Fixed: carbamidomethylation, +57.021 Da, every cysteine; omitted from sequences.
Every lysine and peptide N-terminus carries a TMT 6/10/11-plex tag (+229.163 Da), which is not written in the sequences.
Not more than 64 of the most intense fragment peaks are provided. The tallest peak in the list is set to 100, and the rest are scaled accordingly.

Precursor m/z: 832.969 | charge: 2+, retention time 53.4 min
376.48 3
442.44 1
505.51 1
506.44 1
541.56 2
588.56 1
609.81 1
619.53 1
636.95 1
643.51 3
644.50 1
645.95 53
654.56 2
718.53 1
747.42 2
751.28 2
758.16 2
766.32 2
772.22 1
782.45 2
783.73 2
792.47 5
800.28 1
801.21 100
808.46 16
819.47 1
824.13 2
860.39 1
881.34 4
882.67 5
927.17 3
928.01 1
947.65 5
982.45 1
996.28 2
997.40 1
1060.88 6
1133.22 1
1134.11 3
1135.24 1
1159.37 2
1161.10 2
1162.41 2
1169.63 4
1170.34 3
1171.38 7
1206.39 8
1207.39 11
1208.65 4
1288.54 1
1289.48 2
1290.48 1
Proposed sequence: M(ox)EVISLQNEK
P(correct): 90%
Competing matches: n/a
Modifications: oxidation on M1
Molecular formula: C66[13C]8H127N15[15N]2O23S
Theoretical neutral mass: 1663.9221 Da
Intensity explained: 5%
Cleavages seen: 3 of 9
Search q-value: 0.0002
Source protein: DNA repair protein RAD50 (RAD50, Q92878)
Protein positions: 502-511
Taxon: Homo sapiens
Stretches of unproven order: M1-V3, S5-E9
Fragment ions:
376.48 3 y1
442.44 1 n/a
505.51 1 n/a
506.44 1 n/a
541.56 2 n/a
588.56 1 n/a
609.81 1 n/a
619.53 1 n/a
636.95 1 n/a
643.51 3 n/a
644.50 1 n/a
645.95 53 n/a
654.56 2 n/a
718.53 1 n/a
747.42 2 n/a
751.28 2 n/a
758.16 2 n/a
766.32 2 n/a
772.22 1 n/a
782.45 2 n/a
783.73 2 n/a
792.47 5 n/a
800.28 1 n/a
801.21 100 n/a
808.46 16 n/a
819.47 1 n/a
824.13 2 n/a
860.39 1 n/a
881.34 4 n/a
882.67 5 n/a
927.17 3 n/a
928.01 1 n/a
947.65 5 y6
982.45 1 n/a
996.28 2 n/a
997.40 1 n/a
1060.88 6 y7
1133.22 1 n/a
1134.11 3 n/a
1135.24 1 n/a
1159.37 2 n/a
1161.10 2 n/a
1162.41 2 n/a
1169.63 4 n/a
1170.34 3 n/a
1171.38 7 n/a
1206.39 8 n/a
1207.39 11 n/a
1208.65 4 n/a
1288.54 1 n/a
1289.48 2 n/a
1290.48 1 n/a

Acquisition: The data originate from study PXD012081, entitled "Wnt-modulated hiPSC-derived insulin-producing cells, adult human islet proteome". The sample analysed here came from Homo sapiens. Experimental condition: run type: fraction series; material: hiPSC-derived pancreatic endocrine cells and adult pancreatic islets (mixed in TMT pool); extract: basic pH reversed-phase peptide fraction. Digestion protease: trypsin. Precursors were fragmented using CID; instrument: Orbitrap Fusion. Expect fragment mass errors of up to 0.5 m/z.